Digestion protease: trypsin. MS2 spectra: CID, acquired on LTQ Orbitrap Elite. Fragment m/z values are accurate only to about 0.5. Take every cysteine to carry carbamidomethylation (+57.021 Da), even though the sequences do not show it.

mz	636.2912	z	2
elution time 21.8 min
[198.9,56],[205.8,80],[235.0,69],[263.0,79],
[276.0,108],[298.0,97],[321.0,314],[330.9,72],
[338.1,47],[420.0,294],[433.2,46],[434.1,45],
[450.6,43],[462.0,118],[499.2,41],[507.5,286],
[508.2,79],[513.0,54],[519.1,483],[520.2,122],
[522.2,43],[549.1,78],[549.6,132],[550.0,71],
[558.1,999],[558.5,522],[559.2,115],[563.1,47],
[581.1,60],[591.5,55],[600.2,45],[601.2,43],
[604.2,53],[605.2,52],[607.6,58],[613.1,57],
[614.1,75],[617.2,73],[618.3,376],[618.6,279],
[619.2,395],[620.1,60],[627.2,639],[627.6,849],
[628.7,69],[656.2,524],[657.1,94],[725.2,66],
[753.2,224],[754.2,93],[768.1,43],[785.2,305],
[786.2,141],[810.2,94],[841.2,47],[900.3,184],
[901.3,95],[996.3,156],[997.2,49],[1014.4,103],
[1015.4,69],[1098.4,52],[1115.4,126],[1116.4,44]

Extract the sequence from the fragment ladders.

For precursor m/z 636.2912 and charge 2+: neutral mass 1270.568 Da.

y ladder, read from the C-terminal end, beginning with water plus a proton (19.018):
y2 276.0: +257.0 = possibly A + W, or C(+57.02) + P, or E + K/Q, or R + T (order not shown)
y3 462.0: +186.0 = W
y4 519.1: +57.1 = G
y5 656.2: +137.1 = H
y6 785.2: +129.0 = E
y7 900.3: +115.1 = D
y8 1014.4: +114.1 = N
y9 1115.4: +101.0 = T
Spacing between the final y ion and MH+: 156.2 = possibly R, or G + V (order not shown)

For the b series, read from the N-terminus and start from a proton (1.007):
b 753.2: +752.2 = an open gap
b 810.2: +57.0 = G
b 996.3: +186.1 = W
Taking water and the last b ion from MH+ leaves 257.3 = possibly A + W, or C(+57.02) + P, or E + K/Q, or R + T (order not shown)

Result: (156.2 Da)TNDEHGW(257.0 Da), incomplete where a mass is shown.

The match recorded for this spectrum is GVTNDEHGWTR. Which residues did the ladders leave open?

Gap 156.2 -> GV (156.090)
Gap 257.0 -> TR (257.149)
The whole peptide comes to 1270.569 Da, against 1270.568 measured.

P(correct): 99%
Matched peaks:
276.0 → y2
450.6 → y7^2+
462.0 → y3
507.5 → y8^2+
519.1 → y4
520.2 → y4 M+1
558.1 → y9^2+
627.2 → p-H2O^2+
656.2 → y5
657.1 → y5 M+1
725.2 → a7
753.2 → b7
754.2 → b7 M+1
768.1 → y6-NH3
785.2 → y6
786.2 → y6 M+1
810.2 → b8
900.3 → y7
901.3 → y7 M+1
996.3 → b9
1014.4 → y8
1015.4 → y8 M+1
1098.4 → y9-NH3
1115.4 → y9
1116.4 → y9 M+1